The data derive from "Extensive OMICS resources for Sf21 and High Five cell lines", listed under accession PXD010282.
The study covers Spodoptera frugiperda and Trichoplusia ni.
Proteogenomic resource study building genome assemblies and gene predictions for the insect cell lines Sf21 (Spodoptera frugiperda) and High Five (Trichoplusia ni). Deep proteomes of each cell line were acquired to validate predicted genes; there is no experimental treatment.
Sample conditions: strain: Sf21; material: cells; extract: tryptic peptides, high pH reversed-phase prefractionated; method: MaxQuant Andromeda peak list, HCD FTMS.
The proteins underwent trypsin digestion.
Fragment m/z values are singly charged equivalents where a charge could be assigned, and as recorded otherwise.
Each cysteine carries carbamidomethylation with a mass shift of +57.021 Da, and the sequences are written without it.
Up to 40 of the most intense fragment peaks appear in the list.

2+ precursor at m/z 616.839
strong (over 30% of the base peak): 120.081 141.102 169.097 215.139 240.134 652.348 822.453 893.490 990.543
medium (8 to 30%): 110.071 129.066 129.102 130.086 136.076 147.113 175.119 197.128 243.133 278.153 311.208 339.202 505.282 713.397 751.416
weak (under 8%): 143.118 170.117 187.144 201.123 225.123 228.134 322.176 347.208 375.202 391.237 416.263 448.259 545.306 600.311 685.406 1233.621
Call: EIPAAVFGGLMK
Confidence in the match: 99%
Modifications: none
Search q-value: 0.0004
Observed mass: 1231.663 Da
Order not shown by the fragments: E1-I2
What each peak is:
120.081,imm(F)
129.102,y1-H2O
130.086,y1-NH3
141.102,PA-CO internal
147.113,y1
169.097,PA internal
215.139,a2
225.123,b2-H2O
228.134,GGL internal
240.134,PAA internal
243.133,b2
278.153,y2
322.176,b3-H2O
339.202,PAAV internal
375.202,AVFG internal
391.237,y3
448.259,y4
505.282,y5
652.348,y6
751.416,y7
822.453,y8
893.490,y9
990.543,y10